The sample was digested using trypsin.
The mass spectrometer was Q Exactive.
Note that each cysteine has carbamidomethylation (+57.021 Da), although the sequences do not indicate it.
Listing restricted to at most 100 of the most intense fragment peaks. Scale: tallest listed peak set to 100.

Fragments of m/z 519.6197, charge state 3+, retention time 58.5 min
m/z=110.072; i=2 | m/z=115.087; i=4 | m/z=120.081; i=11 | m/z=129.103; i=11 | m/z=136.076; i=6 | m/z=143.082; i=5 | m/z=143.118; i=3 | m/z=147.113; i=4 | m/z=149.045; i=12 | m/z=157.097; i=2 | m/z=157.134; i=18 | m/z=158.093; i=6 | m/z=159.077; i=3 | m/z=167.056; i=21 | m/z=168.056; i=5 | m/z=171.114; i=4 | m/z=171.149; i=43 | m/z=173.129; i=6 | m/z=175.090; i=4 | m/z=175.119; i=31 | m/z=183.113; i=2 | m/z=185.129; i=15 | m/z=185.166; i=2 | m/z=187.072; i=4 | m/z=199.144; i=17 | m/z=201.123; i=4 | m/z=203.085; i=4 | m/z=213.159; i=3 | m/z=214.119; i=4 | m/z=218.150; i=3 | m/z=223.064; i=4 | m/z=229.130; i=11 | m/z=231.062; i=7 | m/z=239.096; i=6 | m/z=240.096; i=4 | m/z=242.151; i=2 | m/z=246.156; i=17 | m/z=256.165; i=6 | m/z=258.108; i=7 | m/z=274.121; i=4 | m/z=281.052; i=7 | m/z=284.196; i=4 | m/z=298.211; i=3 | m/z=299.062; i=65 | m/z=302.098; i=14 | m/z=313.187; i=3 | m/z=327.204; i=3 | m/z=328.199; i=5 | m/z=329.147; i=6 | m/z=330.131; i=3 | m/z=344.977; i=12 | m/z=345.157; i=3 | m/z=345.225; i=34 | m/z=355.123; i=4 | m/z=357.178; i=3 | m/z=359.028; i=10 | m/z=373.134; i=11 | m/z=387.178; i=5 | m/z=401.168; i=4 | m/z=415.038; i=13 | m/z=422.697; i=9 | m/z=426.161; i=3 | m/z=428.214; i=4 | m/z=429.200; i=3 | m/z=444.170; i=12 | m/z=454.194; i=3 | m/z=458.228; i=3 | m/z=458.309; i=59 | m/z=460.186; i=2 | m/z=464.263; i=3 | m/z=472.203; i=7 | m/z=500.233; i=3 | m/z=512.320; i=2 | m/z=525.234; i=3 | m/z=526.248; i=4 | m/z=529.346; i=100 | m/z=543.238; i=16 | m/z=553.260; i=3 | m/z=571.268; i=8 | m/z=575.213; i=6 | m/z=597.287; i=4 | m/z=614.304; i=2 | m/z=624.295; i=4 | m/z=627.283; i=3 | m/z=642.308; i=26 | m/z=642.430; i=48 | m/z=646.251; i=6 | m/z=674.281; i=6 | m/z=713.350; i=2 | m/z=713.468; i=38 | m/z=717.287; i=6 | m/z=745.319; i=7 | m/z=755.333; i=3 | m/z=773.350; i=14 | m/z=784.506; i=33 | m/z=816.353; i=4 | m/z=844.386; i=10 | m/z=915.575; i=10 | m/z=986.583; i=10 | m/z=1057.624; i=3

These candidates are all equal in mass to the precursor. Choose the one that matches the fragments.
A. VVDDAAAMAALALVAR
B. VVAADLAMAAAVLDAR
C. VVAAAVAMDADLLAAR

Option A: VVDDAAAMAALALVAR.

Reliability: 99%
Annotation: 115.087 = internal AA-CO | 143.082 = internal AA | 143.118 = internal VA-CO | 157.134 = internal AL-CO | 158.093 = y1-NH3 | 159.077 = internal DA-CO | 171.114 = internal VA | 171.149 = a2 | 175.090 = internal AM-CO | 175.119 = y1 | 185.129 = internal AL | 185.166 = internal LV-CO | 187.072 = internal DA | 199.144 = b2 | 203.085 = internal AM | 213.159 = internal LV | 214.119 = internal AAA | 229.130 = y2-NH3 | 231.062 = internal DD | 246.156 = y2 | 256.165 = internal AAL | 258.108 = internal DAA | 274.121 = internal AAM | 284.196 = internal ALV | 298.211 = internal LAL | 302.098 = internal DDA | 327.204 = internal AALA | 328.199 = y3-NH3 | 329.147 = internal DAAA | 330.131 = internal VDD | 345.157 = internal AAAM | 345.225 = y3 | 373.134 = internal DDAA | 401.168 = internal VDDA | 429.200 = b4 | 458.309 = y4 | 500.233 = b5 | 512.320 = y5-NH3 | 529.346 = y5 | 553.260 = b6-H2O | 571.268 = b6 | 624.295 = b7-H2O | 642.308 = b7 | 642.430 = y6 | 713.468 = y7 | 755.333 = b8-H2O | 773.350 = b8 | 784.506 = y8 | 844.386 = b9 | 986.583 = y10 | 1057.624 = y11